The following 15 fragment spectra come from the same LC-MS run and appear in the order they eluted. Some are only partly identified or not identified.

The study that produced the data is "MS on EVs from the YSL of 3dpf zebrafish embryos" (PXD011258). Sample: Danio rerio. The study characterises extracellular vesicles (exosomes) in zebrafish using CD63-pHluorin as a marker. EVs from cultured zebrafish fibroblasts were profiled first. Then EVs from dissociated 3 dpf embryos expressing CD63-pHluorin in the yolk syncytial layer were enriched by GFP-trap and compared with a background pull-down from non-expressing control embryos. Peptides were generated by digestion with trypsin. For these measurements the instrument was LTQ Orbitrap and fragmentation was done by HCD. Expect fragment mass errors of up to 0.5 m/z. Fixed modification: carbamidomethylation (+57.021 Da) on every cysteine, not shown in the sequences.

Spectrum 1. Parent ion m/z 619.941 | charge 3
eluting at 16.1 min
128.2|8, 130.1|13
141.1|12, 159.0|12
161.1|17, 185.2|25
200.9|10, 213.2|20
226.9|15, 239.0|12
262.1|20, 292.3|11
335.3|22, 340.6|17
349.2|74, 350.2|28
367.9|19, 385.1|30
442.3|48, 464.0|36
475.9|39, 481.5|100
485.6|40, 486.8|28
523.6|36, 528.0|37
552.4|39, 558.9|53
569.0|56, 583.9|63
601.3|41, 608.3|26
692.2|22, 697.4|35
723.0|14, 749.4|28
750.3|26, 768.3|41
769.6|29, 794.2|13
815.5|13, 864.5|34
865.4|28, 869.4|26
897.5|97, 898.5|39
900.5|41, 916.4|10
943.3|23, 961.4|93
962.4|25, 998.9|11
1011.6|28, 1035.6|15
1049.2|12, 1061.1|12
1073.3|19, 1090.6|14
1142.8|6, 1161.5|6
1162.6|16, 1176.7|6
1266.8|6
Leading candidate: unidentified

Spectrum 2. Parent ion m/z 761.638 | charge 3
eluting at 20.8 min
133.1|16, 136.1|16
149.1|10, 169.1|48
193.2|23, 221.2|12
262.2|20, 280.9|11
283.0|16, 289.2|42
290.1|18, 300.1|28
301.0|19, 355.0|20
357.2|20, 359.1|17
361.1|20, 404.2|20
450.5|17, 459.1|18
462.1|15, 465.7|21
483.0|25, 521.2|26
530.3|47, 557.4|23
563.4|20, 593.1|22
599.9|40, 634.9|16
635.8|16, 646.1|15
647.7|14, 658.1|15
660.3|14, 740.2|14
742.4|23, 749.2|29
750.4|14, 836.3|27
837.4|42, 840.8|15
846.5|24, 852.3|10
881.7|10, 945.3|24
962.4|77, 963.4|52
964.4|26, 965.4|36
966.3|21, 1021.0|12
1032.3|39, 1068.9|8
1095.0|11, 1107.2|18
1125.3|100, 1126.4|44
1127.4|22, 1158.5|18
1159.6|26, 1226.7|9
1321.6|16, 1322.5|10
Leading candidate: GYTGTHCGQPVCESGCQN[Deamidated]GGR (very likely)
Modifications: deamidation on N18; Bonds covered: 9 of 20; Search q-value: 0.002
Labelled peaks:
imm. Y	136.1
a2+	193.2
b2+	221.2
y3+	289.2
b4-H2O+	361.1
y4+	404.2
b10-H2O++	521.2
b10++	530.3
y10++	563.4
y7+	749.2
y7+ iso1	750.4
y8+	836.3
b9+	962.4
b9+ iso1	963.4
y9+	965.4
y9+ iso1	966.3
y19++	1032.3
y10+	1125.3
y10+ iso1	1126.4
b11+	1158.5
y12+	1321.6
y12+ iso1	1322.5

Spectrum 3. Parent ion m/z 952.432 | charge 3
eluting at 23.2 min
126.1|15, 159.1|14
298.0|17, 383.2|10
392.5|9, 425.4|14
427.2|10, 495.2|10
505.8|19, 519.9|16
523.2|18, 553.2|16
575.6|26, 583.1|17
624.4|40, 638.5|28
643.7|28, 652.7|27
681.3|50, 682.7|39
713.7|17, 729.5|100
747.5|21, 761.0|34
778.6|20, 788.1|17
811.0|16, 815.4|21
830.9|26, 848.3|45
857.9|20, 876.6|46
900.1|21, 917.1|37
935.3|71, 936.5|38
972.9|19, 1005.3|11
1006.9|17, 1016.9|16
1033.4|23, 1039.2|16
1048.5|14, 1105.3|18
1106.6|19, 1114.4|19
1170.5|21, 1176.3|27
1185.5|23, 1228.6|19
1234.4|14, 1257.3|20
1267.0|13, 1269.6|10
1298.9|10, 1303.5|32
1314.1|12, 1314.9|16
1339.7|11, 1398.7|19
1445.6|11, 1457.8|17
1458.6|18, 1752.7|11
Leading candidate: TGAP[Oxidation]GSP[Oxidation]GERGDP[Oxidation]GNPGPTGISGSSGSP[Oxidation]GQR (likely)
Labelled peaks:
b2+	159.1
y12++	553.2
y15++	681.3
y16++	729.5
y18++	815.4
y9+	848.3
y29+++	900.1
y10+	935.3
y10+ iso1	936.5
b23++	1033.4
y11+	1048.5
y12+	1105.3
b12+	1114.4
y25++	1185.5
y26++	1228.6
y27++	1257.3
y14+	1303.5
y28++	1314.1
b15+	1398.7
y16+	1457.8
y16+ iso1	1458.6

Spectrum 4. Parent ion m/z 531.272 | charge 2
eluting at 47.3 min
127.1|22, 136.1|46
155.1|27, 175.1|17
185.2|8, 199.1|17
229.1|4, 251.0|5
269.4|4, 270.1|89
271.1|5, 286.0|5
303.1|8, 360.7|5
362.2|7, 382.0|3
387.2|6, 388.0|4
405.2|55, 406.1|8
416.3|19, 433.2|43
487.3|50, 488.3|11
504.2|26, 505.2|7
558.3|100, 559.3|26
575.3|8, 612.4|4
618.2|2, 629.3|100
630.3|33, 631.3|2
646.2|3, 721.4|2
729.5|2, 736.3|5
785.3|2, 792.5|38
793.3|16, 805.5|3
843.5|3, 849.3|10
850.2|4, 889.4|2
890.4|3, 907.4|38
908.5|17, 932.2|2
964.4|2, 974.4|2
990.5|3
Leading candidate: [Delta:H(2)C(2)]-AGDYAAALQR (very likely)
Modifications: an acetaldehyde adduct on the N-terminus; Bonds covered: 8 of 9; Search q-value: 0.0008
Labelled peaks:
a2+	127.1
imm. Y	136.1
b2+	155.1
y1+	175.1
b3+	270.1
y2-NH3+	286.0
y2+	303.1
a4+	405.2
y3+	416.3
b4+	433.2
y4+	487.3
y4+ iso1	488.3
b5+	504.2
b5+ iso1	505.2
y5+	558.3
y5+ iso1	559.3
b6+	575.3
y6-NH3+	612.4
y6+	629.3
y6+ iso1	630.3
b7+	646.2
y7+	792.5
y7+ iso1	793.3
y8-H2O+	889.4
y8-NH3+	890.4
y8+	907.4
y8+ iso1	908.5

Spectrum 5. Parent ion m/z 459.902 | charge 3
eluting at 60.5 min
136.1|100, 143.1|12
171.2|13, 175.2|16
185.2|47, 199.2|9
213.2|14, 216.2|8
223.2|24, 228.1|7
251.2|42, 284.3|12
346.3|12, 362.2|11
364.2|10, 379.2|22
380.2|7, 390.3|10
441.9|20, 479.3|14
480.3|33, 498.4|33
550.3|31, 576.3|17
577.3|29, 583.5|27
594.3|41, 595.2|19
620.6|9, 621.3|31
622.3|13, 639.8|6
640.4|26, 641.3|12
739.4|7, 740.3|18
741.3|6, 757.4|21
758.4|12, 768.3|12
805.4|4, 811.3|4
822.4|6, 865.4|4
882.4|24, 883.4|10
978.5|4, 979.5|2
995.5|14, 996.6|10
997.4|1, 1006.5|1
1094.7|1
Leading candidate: HILN[Deamidated]AAYNTGFR (near certain)
Modifications: deamidation on N4; Bonds covered: 9 of 11; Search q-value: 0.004
Labelled peaks:
imm. Y	136.1
y1+	175.2
a2+	223.2
b2+	251.2
b3-H2O+	346.3
y3-NH3+	362.2
b3+	364.2
y3+	379.2
y3+ iso1	380.2
b4+	479.3
y4+	480.3
b5+	550.3
y5-H2O+	576.3
y5-NH3+	577.3
y5+	594.3
y5+ iso1	595.2
b6+ or y11++	621.3
y6-H2O+	739.4
y6-NH3+	740.3
y6-NH3+ iso1	741.3
y6+	757.4
y6+ iso1	758.4
y7-NH3+	811.3
y8-NH3+	882.4
y8-NH3+ iso1	883.4

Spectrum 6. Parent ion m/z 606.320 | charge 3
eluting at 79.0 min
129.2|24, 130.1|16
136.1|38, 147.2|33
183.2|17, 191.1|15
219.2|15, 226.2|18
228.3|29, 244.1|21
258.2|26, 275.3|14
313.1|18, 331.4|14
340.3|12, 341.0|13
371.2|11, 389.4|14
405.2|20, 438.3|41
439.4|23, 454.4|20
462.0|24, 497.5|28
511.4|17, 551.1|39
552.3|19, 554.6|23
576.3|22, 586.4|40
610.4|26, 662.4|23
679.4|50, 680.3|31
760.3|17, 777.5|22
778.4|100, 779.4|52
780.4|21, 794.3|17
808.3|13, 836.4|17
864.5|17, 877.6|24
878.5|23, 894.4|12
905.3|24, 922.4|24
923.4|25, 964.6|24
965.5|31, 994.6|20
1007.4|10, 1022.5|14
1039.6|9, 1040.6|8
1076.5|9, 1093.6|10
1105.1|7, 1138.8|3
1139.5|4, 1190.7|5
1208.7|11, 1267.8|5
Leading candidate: unidentified

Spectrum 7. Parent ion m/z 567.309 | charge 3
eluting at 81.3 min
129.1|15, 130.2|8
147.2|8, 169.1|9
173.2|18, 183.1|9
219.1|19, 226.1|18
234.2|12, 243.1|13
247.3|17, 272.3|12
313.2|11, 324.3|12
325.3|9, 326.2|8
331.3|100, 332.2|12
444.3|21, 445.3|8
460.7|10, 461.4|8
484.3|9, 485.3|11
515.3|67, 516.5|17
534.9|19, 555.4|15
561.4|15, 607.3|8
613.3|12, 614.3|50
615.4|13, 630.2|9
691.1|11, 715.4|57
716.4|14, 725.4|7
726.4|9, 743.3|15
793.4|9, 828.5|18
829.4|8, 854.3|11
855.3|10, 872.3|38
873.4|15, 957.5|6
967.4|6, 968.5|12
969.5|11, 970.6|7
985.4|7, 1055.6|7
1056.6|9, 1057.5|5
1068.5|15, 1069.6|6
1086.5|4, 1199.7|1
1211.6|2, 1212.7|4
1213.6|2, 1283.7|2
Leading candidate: [Acetyl]-NSEKELELTVALPSK (very likely)
Modifications: acetylation on the N-terminus; Bonds covered: 11 of 14
Labelled peaks:
a1+ or y1-H2O+	129.1
y1+	147.2
b2-H2O+	226.1
y2+	234.2
y3-H2O+	313.2
y3+	331.3
y4+	444.3
y4+ iso1	445.3
b8-H2O++	484.3
y5+	515.3
y5+ iso1	516.5
b9-H2O++	534.9
precursor-H2O+++	561.4
b5-NH3+	613.3
y6+	614.3
y6+ iso1	615.4
b5+	630.2
y7+	715.4
y7+ iso1	716.4
b6+	743.3
y8+	828.5
y8+ iso1	829.4
b7+	872.3
b7+ iso1	873.4
y9+	957.5
b8-H2O+	967.4
b8-NH3+	968.5
b8+	985.4
b9-H2O+	1068.5
b9-H2O+ iso1	1069.6
b9+	1086.5
y11+	1199.7

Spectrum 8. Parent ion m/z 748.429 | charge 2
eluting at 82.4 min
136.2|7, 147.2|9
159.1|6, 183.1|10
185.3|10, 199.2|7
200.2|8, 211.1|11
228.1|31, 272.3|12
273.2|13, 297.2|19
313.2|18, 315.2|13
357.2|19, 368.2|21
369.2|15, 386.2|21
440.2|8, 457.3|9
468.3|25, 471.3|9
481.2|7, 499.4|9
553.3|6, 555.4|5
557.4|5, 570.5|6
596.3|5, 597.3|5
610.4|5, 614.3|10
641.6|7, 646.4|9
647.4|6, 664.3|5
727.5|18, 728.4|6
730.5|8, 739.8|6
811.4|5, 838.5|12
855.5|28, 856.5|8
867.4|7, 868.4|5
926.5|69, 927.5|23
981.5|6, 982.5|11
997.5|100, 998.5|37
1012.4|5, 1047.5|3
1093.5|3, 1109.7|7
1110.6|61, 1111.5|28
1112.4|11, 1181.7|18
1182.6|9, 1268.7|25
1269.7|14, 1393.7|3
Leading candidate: LNSALAAQLQT[Formyl]PIK (very likely)
Modifications: formylation on T11; Bonds covered: 10 of 13; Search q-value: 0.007
Labelled peaks:
y1+	147.2
a2+	200.2
b2-NH3+	211.1
b2+	228.1
b3-H2O+	297.2
b3+	315.2
y3+	357.2
b4-H2O+	368.2
b4+	386.2
y4-H2O+	468.3
a5+	471.3
b5-H2O+	481.2
b5+	499.4
b6-NH3+	553.3
y5-H2O+	596.3
y5-NH3+	597.3
y5+	614.3
y6+	727.5
y6+ iso1	728.4
y7-NH3+	838.5
y7+	855.5
y7+ iso1	856.5
y8+	926.5
y8+ iso1	927.5
a10+	982.5
y9+	997.5
y9+ iso1	998.5
y10-NH3+	1093.5
y10+	1110.6
y10+ iso1	1111.5
y11+	1181.7
y11+ iso1	1182.6
y12+	1268.7
y12+ iso1	1269.7

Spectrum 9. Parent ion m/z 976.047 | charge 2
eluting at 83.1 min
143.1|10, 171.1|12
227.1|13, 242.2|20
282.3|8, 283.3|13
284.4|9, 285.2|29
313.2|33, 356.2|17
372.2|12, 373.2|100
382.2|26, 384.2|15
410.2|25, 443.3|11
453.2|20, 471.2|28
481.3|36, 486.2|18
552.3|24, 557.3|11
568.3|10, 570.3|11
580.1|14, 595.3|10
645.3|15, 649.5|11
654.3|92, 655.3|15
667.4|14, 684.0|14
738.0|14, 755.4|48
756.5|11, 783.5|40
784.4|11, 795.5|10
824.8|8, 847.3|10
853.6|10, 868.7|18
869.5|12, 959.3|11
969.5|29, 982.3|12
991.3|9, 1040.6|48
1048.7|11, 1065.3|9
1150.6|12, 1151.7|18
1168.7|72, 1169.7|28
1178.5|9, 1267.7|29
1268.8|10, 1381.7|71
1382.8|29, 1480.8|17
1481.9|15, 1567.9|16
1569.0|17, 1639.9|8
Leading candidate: AVAAASVNVQATITPALPEK (near certain)
Modifications: none; Bonds covered: 15 of 19; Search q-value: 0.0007
Labelled peaks:
a2+	143.1
b2+	171.1
b3+	242.2
a4+	285.2
b4+	313.2
a5+	356.2
y3+	373.2
b5+	384.2
a6+	443.3
b6-H2O+	453.2
b6+	471.2
y4+	486.2
b7-H2O+	552.3
y5+	557.3
b7+	570.3
y6+	654.3
y6+ iso1	655.3
b8-NH3+	667.4
y7+	755.4
y7+ iso1	756.5
b9+	783.5
b9+ iso1	784.4
y9+	969.5
y10+	1040.6
y11-H2O+	1150.6
y11+	1168.7
y11+ iso1	1169.7
y12+	1267.7
y12+ iso1	1268.8
y13+	1381.7
y13+ iso1	1382.8
y14+	1480.8
y14+ iso1	1481.9
y15+	1567.9
y15+ iso1	1569.0

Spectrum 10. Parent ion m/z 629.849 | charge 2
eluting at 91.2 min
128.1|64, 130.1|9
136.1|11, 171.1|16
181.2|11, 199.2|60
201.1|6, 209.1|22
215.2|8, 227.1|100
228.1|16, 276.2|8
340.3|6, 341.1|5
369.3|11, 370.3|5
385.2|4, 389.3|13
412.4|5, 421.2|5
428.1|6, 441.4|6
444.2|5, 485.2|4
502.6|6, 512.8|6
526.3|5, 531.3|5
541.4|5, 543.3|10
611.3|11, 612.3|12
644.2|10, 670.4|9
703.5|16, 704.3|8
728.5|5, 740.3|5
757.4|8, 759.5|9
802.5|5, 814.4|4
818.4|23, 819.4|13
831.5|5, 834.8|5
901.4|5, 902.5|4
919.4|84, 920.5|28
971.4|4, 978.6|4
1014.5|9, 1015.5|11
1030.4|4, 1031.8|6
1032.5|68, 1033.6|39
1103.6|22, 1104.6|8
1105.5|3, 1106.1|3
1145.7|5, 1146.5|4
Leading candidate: [Acetyl]-IALTDNSLIEK (likely)
Labelled peaks:
a1+	128.1
y1-NH3+	130.1
a2+	199.2
b2-H2O+	209.1
b2+	227.1
y2+	276.2
b3+	340.3
y3+	389.3
y10-H2O++	543.3
b6+	670.4
y6+	703.5
y6+ iso1	704.3
b7-NH3+	740.3
b7+	757.4
y7+	818.4
y7+ iso1	819.4
y8-H2O+	901.4
y8+	919.4
y8+ iso1	920.5
y9-H2O+	1014.5
y9-NH3+	1015.5
y9+	1032.5
y9+ iso1	1033.6
y10+	1103.6
y10+ iso1	1104.6

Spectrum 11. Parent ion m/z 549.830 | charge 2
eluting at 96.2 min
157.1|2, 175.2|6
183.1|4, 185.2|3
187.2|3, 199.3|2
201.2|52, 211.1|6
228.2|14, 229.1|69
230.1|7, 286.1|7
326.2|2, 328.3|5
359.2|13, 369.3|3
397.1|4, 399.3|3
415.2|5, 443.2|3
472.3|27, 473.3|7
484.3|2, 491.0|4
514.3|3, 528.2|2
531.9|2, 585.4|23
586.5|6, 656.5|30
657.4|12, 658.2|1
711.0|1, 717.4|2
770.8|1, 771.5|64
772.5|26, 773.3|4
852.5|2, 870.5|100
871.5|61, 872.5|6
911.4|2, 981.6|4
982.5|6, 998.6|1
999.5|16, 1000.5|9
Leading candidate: VQ[Deamidated]VDAILALR (very likely)
Modifications: deamidation on Q2; Bonds covered: 8 of 9; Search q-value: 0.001
Labelled peaks:
y1-H2O+	157.1
y1+	175.2
a2+	201.2
b2-H2O+	211.1
b2+	229.1
b3+	328.3
y3+	359.2
a4+	415.2
b4+	443.2
y4+	472.3
y4+ iso1	473.3
b5+	514.3
y5+	585.4
y5+ iso1	586.5
y6+	656.5
y6+ iso1	657.4
y7+	771.5
y7+ iso1	772.5
y8-H2O+	852.5
y8+	870.5
y8+ iso1	871.5
y9-H2O+	981.6
y9-NH3+	982.5
y9+	999.5
y9+ iso1	1000.5

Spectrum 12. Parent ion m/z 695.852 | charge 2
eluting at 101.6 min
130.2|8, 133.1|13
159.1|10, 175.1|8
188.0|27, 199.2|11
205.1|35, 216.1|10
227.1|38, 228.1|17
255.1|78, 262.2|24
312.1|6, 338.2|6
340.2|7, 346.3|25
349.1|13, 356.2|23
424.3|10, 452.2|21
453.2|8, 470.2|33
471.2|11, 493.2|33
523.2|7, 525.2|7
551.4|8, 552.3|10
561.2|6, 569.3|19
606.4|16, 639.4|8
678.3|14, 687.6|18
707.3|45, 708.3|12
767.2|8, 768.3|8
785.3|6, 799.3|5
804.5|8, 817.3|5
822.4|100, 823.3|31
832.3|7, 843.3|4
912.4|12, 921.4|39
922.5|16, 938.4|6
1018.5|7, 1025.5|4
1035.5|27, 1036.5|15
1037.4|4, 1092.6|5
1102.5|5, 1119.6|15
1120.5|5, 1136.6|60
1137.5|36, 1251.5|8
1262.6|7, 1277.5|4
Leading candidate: [Delta:H(2)C(2)]-IDTNVDTLFGNR (likely)
Labelled peaks:
y1+	175.1
a2+	227.1
b2+	255.1
b3-H2O+	338.2
y3+	346.3
b3+	356.2
b4-H2O+	452.2
b4+	470.2
b4+ iso1	471.2
y4+	493.2
b5-H2O+	551.4
b5-NH3+	552.3
b5+	569.3
y5+	606.4
y6+	707.3
y6+ iso1	708.3
b7+	785.3
y7-H2O+	804.5
y7+	822.4
y7+ iso1	823.3
y8+	921.4
y8+ iso1	922.5
y9-NH3+	1018.5
y9+	1035.5
y9+ iso1	1036.5
b10+	1102.5
y10-NH3+	1119.6
y10-NH3+ iso1	1120.5
y10+	1136.6
y10+ iso1	1137.5
y11+	1251.5

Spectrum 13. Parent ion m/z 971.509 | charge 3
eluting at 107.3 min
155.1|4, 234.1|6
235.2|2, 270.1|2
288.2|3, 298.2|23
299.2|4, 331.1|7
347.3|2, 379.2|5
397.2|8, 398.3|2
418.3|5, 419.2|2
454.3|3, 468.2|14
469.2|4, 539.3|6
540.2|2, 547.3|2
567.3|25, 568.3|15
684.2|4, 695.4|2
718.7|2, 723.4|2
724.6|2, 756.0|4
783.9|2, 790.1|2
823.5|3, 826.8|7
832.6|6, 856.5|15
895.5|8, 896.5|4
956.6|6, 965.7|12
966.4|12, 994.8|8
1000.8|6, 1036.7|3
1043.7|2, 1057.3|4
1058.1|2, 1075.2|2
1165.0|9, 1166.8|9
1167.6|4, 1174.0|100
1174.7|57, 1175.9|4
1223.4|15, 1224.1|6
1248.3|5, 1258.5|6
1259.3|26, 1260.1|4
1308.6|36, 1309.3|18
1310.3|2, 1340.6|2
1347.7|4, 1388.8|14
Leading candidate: HCVAVPSCPAELLK[Acetyl]PIHEITAEAISK (long shot)
Labelled peaks:
y2+	234.1
a2+	270.1
b2+	298.2
y3+	347.3
b3-H2O+	379.2
b3+	397.2
b3+ iso1	398.3
y4+	418.3
b4+	468.2
b4+ iso1	469.2
a5+	539.3
y5+	547.3
b5+	567.3
b23+++	856.5
precursor-H2O+++	965.7
y21-H2O++ or y21-NH3++	1165.0
y21++	1174.0
b21-H2O++	1174.7
y22++	1223.4
b22++	1248.3
y24++ or y12+	1308.6

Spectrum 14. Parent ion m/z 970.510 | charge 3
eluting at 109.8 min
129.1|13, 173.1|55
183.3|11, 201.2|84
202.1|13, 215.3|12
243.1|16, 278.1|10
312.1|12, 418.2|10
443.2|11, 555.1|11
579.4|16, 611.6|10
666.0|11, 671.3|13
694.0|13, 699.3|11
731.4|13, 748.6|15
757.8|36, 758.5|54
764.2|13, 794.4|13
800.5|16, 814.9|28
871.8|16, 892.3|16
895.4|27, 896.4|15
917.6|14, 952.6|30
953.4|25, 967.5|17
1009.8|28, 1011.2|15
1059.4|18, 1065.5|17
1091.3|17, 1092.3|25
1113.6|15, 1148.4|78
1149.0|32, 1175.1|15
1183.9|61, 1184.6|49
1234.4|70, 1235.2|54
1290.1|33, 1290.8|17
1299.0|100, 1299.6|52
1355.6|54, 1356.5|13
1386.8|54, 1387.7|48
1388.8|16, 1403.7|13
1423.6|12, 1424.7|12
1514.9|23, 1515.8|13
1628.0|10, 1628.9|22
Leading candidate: SLIETANYNYIIKPS[Formyl]DSGALIAEATVK (likely); else SLIETANYNYIIKPSDS[Formyl]GALIAEATVK (long shot)
Labelled peaks, taking the likeliest candidate:
y1-H2O+	129.1
a2+	173.1
b2+	201.2
y4+	418.2
b4+	443.2
y14++	694.0
y7+	731.4
y15++	757.8
y16++	814.9
y18++	952.6
y19++	1009.8
y20++	1091.3
y21++	1148.4
y22++	1183.9
y23++	1234.4
y24++	1299.0
y25++	1355.6
y14+	1386.8
y14+ iso1	1387.7
y15+	1514.9
y15+ iso1	1515.8
y16+	1628.0

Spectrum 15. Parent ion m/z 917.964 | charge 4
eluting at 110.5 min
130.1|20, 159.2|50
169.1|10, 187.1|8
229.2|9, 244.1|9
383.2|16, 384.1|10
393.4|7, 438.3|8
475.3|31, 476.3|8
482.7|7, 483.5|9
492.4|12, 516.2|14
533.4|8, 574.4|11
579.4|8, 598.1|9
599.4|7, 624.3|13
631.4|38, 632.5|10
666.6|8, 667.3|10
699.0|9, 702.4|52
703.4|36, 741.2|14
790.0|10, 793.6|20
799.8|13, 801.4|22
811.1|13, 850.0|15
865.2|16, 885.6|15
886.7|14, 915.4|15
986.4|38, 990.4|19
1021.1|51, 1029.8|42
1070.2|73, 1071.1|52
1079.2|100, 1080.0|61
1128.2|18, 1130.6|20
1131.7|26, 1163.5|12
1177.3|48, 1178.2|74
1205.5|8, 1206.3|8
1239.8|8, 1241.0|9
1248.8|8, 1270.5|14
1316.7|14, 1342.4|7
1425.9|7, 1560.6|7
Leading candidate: LGIHASSFN[Deamidated]GYILGEHGDTSVPVWSGANVAGVSLQK (likely)
Labelled peaks:
y1-NH3+	130.1
imm. W	159.2
y4+	475.3
y4+ iso1	476.3
b5+	492.4
y5+	574.4
b6+	579.4
b18+++	624.3
y6+	631.4
y6+ iso1	632.5
y7+	702.4
y8+	801.4
y9+	915.4
y10+ or y20++	986.4
b20++	1029.8
b21-H2O++	1070.2
b21++	1079.2
y12+	1130.6
b23++	1177.3
b24++	1270.5
y13+	1316.7
b26++	1342.4
b28-H2O++	1425.9
b15+	1560.6